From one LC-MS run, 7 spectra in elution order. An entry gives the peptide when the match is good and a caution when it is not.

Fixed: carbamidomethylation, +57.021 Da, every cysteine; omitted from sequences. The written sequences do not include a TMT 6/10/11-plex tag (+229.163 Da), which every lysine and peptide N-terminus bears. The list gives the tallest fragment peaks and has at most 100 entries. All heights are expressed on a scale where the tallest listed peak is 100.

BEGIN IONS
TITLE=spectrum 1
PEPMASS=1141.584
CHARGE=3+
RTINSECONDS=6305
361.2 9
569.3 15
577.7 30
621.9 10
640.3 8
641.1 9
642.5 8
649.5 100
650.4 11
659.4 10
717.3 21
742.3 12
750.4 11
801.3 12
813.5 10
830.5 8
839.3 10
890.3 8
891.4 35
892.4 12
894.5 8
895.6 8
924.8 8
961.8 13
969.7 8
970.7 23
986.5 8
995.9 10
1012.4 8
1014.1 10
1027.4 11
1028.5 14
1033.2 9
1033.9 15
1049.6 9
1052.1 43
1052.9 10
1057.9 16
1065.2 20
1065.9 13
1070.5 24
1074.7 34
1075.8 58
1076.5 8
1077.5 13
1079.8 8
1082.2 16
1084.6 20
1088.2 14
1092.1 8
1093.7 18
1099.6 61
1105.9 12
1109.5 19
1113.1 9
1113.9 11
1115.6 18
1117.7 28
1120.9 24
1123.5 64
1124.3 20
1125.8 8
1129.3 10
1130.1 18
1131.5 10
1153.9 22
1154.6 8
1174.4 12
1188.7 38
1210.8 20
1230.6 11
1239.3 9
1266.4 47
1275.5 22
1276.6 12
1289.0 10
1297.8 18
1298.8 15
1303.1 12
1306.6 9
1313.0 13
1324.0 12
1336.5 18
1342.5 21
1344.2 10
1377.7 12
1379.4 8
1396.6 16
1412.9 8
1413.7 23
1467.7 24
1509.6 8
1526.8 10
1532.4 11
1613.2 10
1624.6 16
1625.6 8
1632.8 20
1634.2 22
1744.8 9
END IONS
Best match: MQNNSSPSISPNTSFTSDGSPSPLGGIKR with an M+1 precursor
Probability correct: 95%
Modifications: only the fixed ones
Monoisotopic mass: 3420.7349 Da
Share of listed intensity explained: 28%
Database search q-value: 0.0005
Source protein: 5'-3' exoribonuclease 2 (XRN2, Q9H0D6)
Matched peaks:
ion	m/z
b1	361.2
y11^2	649.5
b4	717.3
y14^2	801.3
b6	891.4
b6 isotope	892.4
y7	969.7
b8	1075.8
y20^2	1117.7
y9	1153.9
y21^2	1174.4
b9	1188.7
y23^2	1266.4
b10 or b23^2	1275.5
y11	1297.8
y11 isotope	1298.8
y12	1412.9
b28^2	1624.6

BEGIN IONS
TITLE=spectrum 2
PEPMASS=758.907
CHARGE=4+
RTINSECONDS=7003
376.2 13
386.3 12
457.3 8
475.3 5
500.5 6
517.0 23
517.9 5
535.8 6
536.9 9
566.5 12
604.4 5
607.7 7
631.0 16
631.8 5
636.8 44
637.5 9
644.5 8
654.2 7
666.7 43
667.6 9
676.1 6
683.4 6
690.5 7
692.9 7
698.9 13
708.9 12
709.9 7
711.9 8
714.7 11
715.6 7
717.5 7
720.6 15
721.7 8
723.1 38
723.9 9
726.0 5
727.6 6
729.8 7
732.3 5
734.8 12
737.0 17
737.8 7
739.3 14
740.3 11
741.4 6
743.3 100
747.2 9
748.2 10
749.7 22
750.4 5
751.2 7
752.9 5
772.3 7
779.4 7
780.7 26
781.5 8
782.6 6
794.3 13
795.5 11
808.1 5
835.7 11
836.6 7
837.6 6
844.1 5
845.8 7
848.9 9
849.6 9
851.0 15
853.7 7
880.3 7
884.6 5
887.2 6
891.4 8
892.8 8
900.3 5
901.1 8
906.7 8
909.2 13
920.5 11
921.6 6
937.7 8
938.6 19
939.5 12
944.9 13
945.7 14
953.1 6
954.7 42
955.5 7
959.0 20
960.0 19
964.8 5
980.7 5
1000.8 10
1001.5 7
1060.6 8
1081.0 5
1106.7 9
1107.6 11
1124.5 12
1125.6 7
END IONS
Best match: MISEFTWPNHDLPSDKEAVK with an M+1 precursor
Probability correct: 99%
Modifications: only the fixed ones
Monoisotopic mass: 3030.6093 Da
Share of listed intensity explained: 35%
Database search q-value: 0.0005
Source protein: Unconventional myosin-Id (MYO1D, O94832)
Matched peaks:
ion	m/z
y1	376.2
y2	475.3
y5^2	517.0
y11^3	566.5
y13^3	636.8
y8^2	666.7
b4	690.5
y14^3	698.9
y9^2	723.1
b10^2	737.0
y10^2	780.7
b11^2	794.3
y11^2	848.9
b12^2	851.0
b6-H2O	920.5
b6-H2O isotope	921.6
b6	938.6
b6 isotope	939.5
y13^2	954.7
b15^2	1000.8
b7	1124.5
b7 isotope	1125.6

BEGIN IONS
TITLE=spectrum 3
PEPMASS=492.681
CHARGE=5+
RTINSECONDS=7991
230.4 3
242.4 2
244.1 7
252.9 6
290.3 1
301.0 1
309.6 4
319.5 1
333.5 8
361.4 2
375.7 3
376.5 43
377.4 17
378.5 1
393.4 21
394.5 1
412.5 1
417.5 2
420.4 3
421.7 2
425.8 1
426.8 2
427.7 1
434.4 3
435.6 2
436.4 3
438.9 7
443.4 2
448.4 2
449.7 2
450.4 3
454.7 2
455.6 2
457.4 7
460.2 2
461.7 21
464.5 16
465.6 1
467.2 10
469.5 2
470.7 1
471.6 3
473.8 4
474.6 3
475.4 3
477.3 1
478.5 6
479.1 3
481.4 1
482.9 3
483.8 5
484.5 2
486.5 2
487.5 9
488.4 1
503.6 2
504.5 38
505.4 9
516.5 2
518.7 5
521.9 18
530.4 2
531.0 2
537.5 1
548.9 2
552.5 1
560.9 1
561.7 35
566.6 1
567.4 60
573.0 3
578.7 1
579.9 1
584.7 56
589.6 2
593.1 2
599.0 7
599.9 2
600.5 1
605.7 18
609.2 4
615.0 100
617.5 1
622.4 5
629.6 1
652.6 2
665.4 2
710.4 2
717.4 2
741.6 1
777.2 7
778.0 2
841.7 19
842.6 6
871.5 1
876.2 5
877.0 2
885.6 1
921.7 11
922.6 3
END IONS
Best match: HGLQPALLVHWAECLQK with an M+1 precursor
Probability correct: 99%
Modifications: only the fixed ones
Monoisotopic mass: 2457.3721 Da
Share of listed intensity explained: 39%
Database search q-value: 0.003
Source protein: E3 SUMO-protein ligase RanBP2 (RANBP2, P49792)
Matched peaks:
ion	m/z
b4^2	333.5
y1	376.5
y2-NH3	487.5
y2-NH3 isotope	488.4
y2	504.5
y2 isotope	505.4
b13^3	561.7
b14^3	615.0
b12^2	777.2
b13^2	841.7
b14^2	921.7

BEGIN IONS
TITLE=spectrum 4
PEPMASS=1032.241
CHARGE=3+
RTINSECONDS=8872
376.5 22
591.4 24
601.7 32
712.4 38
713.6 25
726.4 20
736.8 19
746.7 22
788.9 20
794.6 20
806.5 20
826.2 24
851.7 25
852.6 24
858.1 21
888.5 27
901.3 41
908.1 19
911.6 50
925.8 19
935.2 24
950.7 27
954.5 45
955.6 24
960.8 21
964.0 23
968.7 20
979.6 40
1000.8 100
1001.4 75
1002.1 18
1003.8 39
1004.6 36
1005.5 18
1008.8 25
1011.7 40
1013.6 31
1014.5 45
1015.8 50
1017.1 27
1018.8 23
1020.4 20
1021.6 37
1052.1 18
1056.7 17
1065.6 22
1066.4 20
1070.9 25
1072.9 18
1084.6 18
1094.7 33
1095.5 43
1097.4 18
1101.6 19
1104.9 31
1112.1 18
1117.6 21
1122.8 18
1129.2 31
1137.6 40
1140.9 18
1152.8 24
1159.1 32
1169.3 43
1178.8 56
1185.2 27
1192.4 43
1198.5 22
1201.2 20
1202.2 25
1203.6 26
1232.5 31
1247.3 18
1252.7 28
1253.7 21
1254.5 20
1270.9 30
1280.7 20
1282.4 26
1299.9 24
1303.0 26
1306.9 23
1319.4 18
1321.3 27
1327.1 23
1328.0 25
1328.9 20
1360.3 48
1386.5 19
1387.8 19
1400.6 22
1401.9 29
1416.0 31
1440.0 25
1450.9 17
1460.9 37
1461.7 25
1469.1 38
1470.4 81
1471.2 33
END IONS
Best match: FLTFLQDGEVQFLQ[Deamidated]EKPAQQLR
Probability correct: 40%
Competing matches: FLTFLQDGEVQFLQEKPAQQLR with an M+1 precursor (confidence 20%); FLTFLQDGEVQ[Deamidated]FLQEKPAQQLR (confidence 15%)
Deamidation and a 13C precursor both add about 1 Da.
Matched peaks, assuming the first:
ion	m/z
b3	591.4
y6	712.4
y11^2	794.6
b5	851.7
y13^2	908.1
b6	979.6
y15^2	1001.4
b15^2	1013.6
b7	1094.7
y17^2	1122.8
b16^2	1192.4
y19^2 or a9	1252.7
b9	1280.7
y9	1328.0
y9 isotope	1328.9
b21^2	1460.9

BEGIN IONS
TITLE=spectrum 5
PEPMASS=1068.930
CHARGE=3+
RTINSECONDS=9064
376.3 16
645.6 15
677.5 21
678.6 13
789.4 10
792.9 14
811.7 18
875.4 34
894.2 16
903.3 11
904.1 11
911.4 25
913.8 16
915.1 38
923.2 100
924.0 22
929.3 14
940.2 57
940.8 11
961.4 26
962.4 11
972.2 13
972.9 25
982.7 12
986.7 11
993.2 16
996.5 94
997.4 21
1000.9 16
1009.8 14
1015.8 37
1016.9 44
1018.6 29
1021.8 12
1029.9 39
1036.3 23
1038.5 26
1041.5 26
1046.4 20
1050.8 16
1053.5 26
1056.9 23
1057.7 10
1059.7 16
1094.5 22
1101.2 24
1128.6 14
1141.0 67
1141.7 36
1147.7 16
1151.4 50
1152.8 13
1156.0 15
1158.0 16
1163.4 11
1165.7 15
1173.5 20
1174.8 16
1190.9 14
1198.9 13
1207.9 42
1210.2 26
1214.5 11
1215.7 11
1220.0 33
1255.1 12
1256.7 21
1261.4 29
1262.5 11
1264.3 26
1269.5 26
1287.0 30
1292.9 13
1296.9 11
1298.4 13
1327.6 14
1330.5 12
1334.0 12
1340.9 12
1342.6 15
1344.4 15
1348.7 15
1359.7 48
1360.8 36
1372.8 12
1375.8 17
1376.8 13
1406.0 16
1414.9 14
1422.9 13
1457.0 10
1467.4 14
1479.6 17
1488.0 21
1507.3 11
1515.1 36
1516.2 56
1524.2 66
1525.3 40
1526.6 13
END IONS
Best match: LCEEEAVIADKNNIENLISTLK with an M+1 precursor
Probability correct: 95%
Modifications: only the fixed ones
Monoisotopic mass: 3202.7728 Da
Share of listed intensity explained: 24%
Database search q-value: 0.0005
Source protein: Dystonin (DST, Q03001)
Matched peaks:
ion	m/z
y1	376.3
y4	677.5
y12^2	923.2
b6	961.4
b6 isotope	962.4
b13^2	972.9
b14^2	1029.9
y8-H2O	1128.6
b16^2	1151.4
y17^2	1158.0
b8	1173.5
b17^2	1207.9
b18^2	1264.3
y19^2	1287.0
b10	1359.7
b10 isotope	1360.8
b21^2	1414.9
y11	1488.0

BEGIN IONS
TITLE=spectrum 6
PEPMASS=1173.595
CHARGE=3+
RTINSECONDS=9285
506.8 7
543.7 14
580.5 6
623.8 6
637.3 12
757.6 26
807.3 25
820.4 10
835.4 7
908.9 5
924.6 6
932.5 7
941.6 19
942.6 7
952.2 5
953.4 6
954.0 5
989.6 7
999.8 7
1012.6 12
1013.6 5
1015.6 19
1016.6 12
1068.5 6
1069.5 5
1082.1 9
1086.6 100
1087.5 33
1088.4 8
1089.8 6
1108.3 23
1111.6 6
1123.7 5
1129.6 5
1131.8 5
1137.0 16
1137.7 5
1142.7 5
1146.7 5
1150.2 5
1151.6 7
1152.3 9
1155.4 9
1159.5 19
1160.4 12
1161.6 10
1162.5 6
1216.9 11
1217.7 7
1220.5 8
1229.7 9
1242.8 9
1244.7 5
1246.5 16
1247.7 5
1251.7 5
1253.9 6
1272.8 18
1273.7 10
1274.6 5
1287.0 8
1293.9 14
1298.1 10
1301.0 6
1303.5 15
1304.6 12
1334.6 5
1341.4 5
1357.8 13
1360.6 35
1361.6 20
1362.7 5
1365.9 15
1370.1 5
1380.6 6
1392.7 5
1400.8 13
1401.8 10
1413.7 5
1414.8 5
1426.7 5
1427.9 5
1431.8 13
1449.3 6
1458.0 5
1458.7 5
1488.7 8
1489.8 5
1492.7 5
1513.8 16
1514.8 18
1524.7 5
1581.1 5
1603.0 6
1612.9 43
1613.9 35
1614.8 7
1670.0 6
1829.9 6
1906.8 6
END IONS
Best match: QQQDLVAFLQLVGCSLQGGCPGPEDAGSK with an M+1 precursor
Probability correct: 95%
Modifications: only the fixed ones
Monoisotopic mass: 3516.7747 Da
Share of listed intensity explained: 61%
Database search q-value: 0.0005
Source protein: Gasdermin-E (GSDME, O60443)
Matched peaks:
ion	m/z
y9^2	543.7
y10^2	623.8
b11^2	757.6
y6	835.4
y7	932.5
b6	941.6
b6 isotope	942.6
y17^2	953.4
y8	989.6
b7	1012.6
b7 isotope	1013.6
b16^2	1015.6
y9-H2O	1068.5
y9	1086.6
y9 isotope	1087.5
b18^2	1108.3
y20^2	1123.7
b19^2	1137.0
b8	1159.5
b8 isotope	1160.4
b20^2	1216.9
y10	1246.5
y10 isotope	1247.7
b9	1272.8
b9 isotope	1273.7
b22^2	1293.9
y11	1303.5
y11 isotope	1304.6
y12	1360.6
y12 isotope	1361.6
b10	1400.8
b10 isotope	1401.8
y13	1488.7
y13 isotope	1489.8
b11	1513.8
b11 isotope	1514.8
b12	1612.9
b12 isotope	1613.9
b13	1670.0
b14	1829.9

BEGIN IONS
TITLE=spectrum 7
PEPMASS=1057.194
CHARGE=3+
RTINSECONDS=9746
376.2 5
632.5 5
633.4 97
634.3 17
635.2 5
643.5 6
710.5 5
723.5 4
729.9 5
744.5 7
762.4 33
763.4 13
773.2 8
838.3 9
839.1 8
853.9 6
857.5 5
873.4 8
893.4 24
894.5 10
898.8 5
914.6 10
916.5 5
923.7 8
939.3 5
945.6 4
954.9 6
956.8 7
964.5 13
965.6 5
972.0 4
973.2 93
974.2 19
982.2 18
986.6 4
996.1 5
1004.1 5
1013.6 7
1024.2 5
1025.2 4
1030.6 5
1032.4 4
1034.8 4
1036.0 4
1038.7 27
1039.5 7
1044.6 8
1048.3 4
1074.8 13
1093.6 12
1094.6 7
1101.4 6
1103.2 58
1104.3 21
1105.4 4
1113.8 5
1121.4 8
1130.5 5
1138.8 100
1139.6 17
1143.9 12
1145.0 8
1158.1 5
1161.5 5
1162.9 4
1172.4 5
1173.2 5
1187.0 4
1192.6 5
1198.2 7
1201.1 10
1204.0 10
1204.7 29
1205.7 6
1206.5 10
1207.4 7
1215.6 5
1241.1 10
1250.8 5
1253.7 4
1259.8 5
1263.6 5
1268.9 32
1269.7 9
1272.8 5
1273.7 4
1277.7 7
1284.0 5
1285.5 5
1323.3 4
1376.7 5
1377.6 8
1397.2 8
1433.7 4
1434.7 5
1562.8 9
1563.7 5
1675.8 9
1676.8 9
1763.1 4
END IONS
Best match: INECDEICLSVLSTVLEAMEPCK with an M+1 precursor
Probability correct: 98%
Modifications: only the fixed ones
Monoisotopic mass: 3167.5628 Da
Share of listed intensity explained: 58%
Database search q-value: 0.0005
Source protein: FAST kinase domain-containing protein 2, mitochondrial (FASTKD2, Q9NYY8)
Matched peaks:
ion	m/z
y1	376.2
y3	633.4
y3 isotope	634.3
y4-H2O	744.5
y4	762.4
y4 isotope	763.4
b12^2	838.3
y5	893.4
y5 isotope	894.5
y6	964.5
y6 isotope	965.6
b15-H2O^2	973.2
b15^2	982.2
b16^2	1038.7
y7	1093.6
y7 isotope	1094.6
b17^2	1103.2
b18^2	1138.8
b19^2 or y19-NH3^2	1204.0
y8	1206.5
y8 isotope	1207.4
b8	1263.6
b20^2	1268.9
b9	1376.7
b22^2	1397.2
b11	1562.8
b11 isotope	1563.7
b12	1675.8
b12 isotope	1676.8

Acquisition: Source organism: Homo sapiens. Digested with trypsin. Setup: Orbitrap Fusion Lumos, CID. Fragment tolerance: 0.5 m/z.